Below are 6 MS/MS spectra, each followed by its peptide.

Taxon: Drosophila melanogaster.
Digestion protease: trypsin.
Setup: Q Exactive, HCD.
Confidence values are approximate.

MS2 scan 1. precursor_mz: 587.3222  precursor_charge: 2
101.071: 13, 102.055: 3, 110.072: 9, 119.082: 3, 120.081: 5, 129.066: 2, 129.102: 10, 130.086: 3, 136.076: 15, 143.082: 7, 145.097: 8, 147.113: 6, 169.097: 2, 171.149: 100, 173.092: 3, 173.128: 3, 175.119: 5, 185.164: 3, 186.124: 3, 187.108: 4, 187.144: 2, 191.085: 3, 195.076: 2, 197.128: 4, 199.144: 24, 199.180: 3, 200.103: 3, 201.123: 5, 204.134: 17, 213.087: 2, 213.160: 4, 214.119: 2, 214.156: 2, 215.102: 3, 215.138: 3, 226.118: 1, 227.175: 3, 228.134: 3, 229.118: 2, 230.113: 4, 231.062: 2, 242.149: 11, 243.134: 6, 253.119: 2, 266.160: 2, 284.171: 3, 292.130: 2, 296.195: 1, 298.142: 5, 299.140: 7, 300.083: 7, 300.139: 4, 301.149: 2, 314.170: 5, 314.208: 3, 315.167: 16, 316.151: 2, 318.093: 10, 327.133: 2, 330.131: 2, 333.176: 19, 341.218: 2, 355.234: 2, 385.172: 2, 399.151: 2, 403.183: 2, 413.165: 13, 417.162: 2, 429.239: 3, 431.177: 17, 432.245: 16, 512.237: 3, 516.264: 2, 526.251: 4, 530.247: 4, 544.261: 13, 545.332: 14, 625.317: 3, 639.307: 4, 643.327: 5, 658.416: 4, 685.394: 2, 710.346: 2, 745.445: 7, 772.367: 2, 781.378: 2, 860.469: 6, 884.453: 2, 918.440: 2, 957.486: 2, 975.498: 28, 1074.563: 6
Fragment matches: 147.113 -> y1+, 204.134 -> y2+, 333.176 -> y3+, 432.245 -> y4+, 545.332 -> y5+, 658.416 -> y6+, 745.445 -> y7+, 860.469 -> y8+, 975.498 -> y9+, 1074.563 -> y10+, 199.144 -> b2+, 314.170 -> b3+, 129.102 -> y1-H2O+, 130.086 -> y1-NH3+, 186.124 -> y2-H2O+, 187.108 -> y2-NH3+, 315.167 -> y3-H2O+, 316.151 -> y3-NH3+, 957.486 -> y9-H2O+, 171.149 -> a2+, 173.128 -> int SI-CO, 185.164 -> int LV-CO, 199.180 -> int IL-CO, 201.123 -> int SI, 213.160 -> int LV, 215.102 -> int VD, 227.175 -> int IL, 229.118 -> int VE, 231.062 -> int DD, 296.195 -> int SIL-H2O, 300.083 -> int DDS-H2O, 314.208 -> int SIL, 318.093 -> int DDS, 330.131 -> int VDD, 417.162 -> int VDDS, 431.177 -> int DDSI, 102.055 -> E immonium
Candidates, best first: {"VVDDSILVEGK": 0.99}

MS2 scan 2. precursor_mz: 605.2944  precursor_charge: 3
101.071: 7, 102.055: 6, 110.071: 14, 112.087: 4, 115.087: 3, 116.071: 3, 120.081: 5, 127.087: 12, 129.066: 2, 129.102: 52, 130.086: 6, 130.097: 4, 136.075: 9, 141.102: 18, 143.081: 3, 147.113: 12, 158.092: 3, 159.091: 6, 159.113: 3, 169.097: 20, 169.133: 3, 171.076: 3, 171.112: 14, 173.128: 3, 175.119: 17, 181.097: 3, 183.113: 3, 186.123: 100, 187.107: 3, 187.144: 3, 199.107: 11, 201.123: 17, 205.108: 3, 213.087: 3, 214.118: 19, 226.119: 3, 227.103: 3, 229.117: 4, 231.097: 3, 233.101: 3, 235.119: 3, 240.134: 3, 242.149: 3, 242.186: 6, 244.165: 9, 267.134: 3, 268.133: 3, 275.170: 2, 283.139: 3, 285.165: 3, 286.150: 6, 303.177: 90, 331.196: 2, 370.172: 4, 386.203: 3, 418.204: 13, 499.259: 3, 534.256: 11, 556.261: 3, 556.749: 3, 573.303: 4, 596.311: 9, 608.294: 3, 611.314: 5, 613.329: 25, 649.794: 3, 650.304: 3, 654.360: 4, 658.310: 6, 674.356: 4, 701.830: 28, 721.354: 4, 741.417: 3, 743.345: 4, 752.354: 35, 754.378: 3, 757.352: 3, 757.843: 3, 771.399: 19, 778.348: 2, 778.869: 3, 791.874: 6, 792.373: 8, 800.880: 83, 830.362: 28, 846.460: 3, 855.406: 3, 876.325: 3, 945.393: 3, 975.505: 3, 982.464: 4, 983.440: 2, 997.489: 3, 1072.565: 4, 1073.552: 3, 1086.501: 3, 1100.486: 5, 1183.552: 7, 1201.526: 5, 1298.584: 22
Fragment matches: 175.119 -> y1+, 303.177 -> y2+, 418.204 -> y3+, 830.362 -> y7+, 945.393 -> y8+, 658.310 -> y11++, 701.830 -> y12++, 752.354 -> y13++, 800.880 -> y14++, 534.256 -> y14+++, 214.118 -> b2+, 158.092 -> y1-NH3+, 285.165 -> y2-H2O+, 286.150 -> y2-NH3+, 1298.584 -> y11-NH3+, 743.345 -> y13-H2O++, 791.874 -> y14-H2O++, 792.373 -> y14-NH3++, 186.123 -> a2+, 171.112 -> int PT-CO, 181.097 -> int PT-H2O, 199.107 -> int PT, 213.087 -> int DP, 227.103 -> int PE, 101.071 -> Q immonium, 102.055 -> E immonium, 112.087 -> R-NH3 immonium
Candidates, best first: {"NVPTSTLRDPEADDQR": 0.99}

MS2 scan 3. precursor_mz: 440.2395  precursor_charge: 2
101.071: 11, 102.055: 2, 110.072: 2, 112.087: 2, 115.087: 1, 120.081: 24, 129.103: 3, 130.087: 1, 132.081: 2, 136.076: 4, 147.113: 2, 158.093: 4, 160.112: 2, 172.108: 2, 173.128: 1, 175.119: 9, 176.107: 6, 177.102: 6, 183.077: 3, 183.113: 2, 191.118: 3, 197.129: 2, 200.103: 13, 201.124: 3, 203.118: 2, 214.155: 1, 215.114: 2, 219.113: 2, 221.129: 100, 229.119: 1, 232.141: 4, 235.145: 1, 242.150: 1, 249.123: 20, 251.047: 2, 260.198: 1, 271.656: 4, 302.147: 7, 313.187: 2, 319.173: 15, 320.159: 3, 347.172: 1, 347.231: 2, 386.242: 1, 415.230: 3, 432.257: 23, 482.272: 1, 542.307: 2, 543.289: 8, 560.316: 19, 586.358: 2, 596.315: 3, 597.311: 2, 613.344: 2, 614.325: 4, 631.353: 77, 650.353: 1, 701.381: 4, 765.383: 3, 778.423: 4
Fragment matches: 175.119 -> y1+, 232.141 -> y2+, 319.173 -> y3+, 432.257 -> y4+, 560.316 -> y5+, 631.353 -> y6+, 778.423 -> y7+, 249.123 -> b2+, 320.159 -> b3+, 158.093 -> y1-NH3+, 215.114 -> y2-NH3+, 415.230 -> y4-NH3+, 542.307 -> y5-H2O+, 271.656 -> y5-H2O++, 613.344 -> y6-H2O+, 614.325 -> y6-NH3+, 302.147 -> b3-H2O+, 543.289 -> b5-H2O+, 221.129 -> a2+, 172.108 -> int AQ-CO, 173.128 -> int IS-CO, 183.113 -> int IS-H2O, 191.118 -> int FA-CO, 200.103 -> int AQ, 201.124 -> int IS, 214.155 -> int QI-CO, 219.113 -> int FA, 242.150 -> int QI, 313.187 -> int AQI, 347.172 -> int FAQ, 101.071 -> Q immonium, 112.087 -> R-NH3 immonium, 120.081 -> F immonium
Candidates, best first: {"TFAQISGR": 0.99}

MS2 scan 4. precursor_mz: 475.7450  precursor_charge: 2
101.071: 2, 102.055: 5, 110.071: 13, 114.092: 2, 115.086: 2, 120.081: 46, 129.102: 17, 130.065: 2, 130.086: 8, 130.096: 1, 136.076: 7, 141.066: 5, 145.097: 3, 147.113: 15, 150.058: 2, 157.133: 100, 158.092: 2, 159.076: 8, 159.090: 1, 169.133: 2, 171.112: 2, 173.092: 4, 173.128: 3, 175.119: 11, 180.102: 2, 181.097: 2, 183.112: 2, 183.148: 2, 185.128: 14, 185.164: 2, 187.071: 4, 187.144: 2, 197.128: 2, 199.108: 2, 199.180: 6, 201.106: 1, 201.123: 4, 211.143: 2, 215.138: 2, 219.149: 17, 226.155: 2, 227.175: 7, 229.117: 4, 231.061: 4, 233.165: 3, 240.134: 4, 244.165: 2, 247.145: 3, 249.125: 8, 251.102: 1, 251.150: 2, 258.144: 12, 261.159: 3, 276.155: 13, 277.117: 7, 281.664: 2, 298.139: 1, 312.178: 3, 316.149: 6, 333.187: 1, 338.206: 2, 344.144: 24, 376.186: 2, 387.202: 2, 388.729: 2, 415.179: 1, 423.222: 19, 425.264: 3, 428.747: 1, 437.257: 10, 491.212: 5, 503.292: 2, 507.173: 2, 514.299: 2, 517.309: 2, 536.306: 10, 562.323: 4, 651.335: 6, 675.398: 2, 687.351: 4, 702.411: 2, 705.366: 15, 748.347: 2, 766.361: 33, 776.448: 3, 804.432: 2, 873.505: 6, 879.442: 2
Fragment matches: 147.113 -> y1+, 276.155 -> y2+, 423.222 -> y3+, 536.306 -> y4+, 651.335 -> y5+, 766.361 -> y6+, 879.442 -> y7+, 185.128 -> b2+, 415.179 -> b4+, 129.102 -> y1-H2O+, 130.086 -> y1-NH3+, 258.144 -> y2-H2O+, 748.347 -> y6-H2O+, 157.133 -> a2+, 201.123 -> int ID-CO, 229.117 -> int ID, 231.061 -> int DD, 233.165 -> int IF-CO, 249.125 -> int FE-CO, 261.159 -> int IF, 277.117 -> int FE, 344.144 -> int IDD, 376.186 -> int DIF, 491.212 -> int DDIF, 102.055 -> E immonium, 120.081 -> F immonium
Candidates, best first: {"AIDDIFEK": 0.99}

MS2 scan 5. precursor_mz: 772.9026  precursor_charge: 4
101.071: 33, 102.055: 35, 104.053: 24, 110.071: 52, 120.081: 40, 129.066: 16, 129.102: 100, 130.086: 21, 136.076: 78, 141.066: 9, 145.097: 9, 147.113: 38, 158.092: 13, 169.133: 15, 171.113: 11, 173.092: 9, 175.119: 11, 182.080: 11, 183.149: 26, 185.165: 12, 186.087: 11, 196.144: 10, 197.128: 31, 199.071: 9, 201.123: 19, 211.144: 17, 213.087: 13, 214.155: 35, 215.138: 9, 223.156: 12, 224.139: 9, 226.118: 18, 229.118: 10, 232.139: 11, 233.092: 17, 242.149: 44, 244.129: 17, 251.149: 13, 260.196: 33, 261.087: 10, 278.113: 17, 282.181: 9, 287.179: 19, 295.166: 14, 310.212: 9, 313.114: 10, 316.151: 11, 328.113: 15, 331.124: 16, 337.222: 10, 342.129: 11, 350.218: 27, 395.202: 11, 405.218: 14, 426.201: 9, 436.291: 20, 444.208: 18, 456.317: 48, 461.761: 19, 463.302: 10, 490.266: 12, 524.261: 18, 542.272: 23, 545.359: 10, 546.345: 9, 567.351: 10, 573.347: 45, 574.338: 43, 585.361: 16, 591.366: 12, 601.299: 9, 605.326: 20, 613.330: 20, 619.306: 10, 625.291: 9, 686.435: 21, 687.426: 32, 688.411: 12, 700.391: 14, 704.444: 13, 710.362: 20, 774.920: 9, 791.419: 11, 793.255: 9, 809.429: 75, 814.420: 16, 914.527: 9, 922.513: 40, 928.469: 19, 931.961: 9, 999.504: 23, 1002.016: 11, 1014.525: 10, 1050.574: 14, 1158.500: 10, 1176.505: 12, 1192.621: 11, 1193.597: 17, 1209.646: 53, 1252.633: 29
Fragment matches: 147.113 -> y1+, 260.196 -> y2+, 456.317 -> y4+, 585.361 -> y5+, 700.391 -> y6+, 814.420 -> y7+, 928.469 -> y8+, 999.504 -> y9+, 1209.646 -> y11+, 605.326 -> y11++, 242.149 -> b2+, 591.366 -> b5+, 704.444 -> b6+, 129.102 -> y1-H2O+, 130.086 -> y1-NH3+, 567.351 -> y5-H2O+, 1192.621 -> y11-NH3+, 224.139 -> b2-H2O+, 337.222 -> b3-H2O+, 436.291 -> b4-H2O+, 573.347 -> b5-H2O+, 574.338 -> b5-NH3+, 287.179 -> b5-H2O++, 686.435 -> b6-H2O+, 687.426 -> b6-NH3+, 1014.525 -> b9-NH3+, 931.961 -> b16-NH3++, 101.071 -> a1+, 214.155 -> a2+, 158.092 -> int AN-CO, 169.133 -> int VP-CO, 183.149 -> int IP-CO, 186.087 -> int AN, 197.128 -> int VP, 211.144 -> int IP, 213.087 -> int PD, 223.156 -> int HI-CO, 244.129 -> int DK, 251.149 -> int HI, 282.181 -> int PLA, 310.212 -> int VPL, 328.113 -> int PDD, 342.129 -> int DEP, 350.218 -> int LVH, 463.302 -> int ILVH, 490.266 -> int FDKV, 625.291 -> int PLANND, 102.055 -> E immonium, 110.071 -> H immonium, 120.081 -> F immonium
Candidates, best first: {"QILVHIPDDTEEFDKVPLANNDEPVLK": 0.90}

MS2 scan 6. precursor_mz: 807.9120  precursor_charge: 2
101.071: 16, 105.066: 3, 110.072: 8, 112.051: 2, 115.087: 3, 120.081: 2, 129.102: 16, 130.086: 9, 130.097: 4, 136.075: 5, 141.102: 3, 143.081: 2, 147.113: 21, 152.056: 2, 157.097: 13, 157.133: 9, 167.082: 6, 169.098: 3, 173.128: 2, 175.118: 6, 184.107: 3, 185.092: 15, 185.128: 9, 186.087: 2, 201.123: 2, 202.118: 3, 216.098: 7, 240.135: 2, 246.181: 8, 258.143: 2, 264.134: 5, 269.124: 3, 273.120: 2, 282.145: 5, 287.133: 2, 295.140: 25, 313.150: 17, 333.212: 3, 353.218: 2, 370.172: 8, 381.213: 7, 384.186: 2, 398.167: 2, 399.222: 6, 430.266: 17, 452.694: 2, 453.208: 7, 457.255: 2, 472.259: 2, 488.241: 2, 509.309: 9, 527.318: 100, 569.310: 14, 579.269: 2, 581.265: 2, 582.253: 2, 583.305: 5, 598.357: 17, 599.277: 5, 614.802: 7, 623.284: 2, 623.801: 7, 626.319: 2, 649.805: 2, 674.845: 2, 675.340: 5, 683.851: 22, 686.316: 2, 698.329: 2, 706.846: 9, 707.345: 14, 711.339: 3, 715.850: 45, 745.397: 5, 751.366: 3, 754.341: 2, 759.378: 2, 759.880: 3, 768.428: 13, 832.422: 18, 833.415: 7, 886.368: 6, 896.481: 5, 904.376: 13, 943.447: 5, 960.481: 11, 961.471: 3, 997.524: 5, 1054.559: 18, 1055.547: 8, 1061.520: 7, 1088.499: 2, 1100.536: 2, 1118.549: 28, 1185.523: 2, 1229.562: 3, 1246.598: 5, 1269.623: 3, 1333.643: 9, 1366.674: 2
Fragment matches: 147.113 -> y1+, 246.181 -> y2+, 333.212 -> y3+, 430.266 -> y4+, 527.318 -> y5+, 598.357 -> y6+, 745.397 -> y7+, 832.422 -> y8+, 960.481 -> y9+, 1061.520 -> y10+, 1118.549 -> y11+, 1246.598 -> y12+, 623.801 -> y12++, 1333.643 -> y13+, 715.850 -> y14++, 751.366 -> y15++, 185.128 -> b2+, 1088.499 -> b11+, 129.102 -> y1-H2O+, 130.086 -> y1-NH3+, 509.309 -> y5-H2O+, 768.428 -> y8-CH4SO+, 896.481 -> y9-CH4SO+, 943.447 -> y9-NH3+, 997.524 -> y10-CH4SO+, 1100.536 -> y11-H2O+, 614.802 -> y12-H2O++, 683.851 -> y14-CH4SO++, 706.846 -> y14-H2O++, 157.133 -> a2+, 141.102 -> int AP-CO, 157.097 -> int PS-CO, 167.082 -> int PS-H2O, 169.098 -> int AP, 185.092 -> int PS, 186.087 -> int QG, 216.098 -> int SQ, 264.134 -> int PPS-H2O, 269.124 -> int QGT-H2O, 273.120 -> int SQG, 282.145 -> int PPS, 287.133 -> int QGT, 295.140 -> int PSQ-H2O, 313.150 -> int PSQ, 370.172 -> int PSQG, 381.213 -> int PPSV, 384.186 -> int APSQ, 599.277 -> int PSQGTQ, 101.071 -> Q immonium, 707.345 -> y14-H2O++ isotope
Candidates, best first: {"LAPSQGTQSM(ox)APPSVK": 0.99}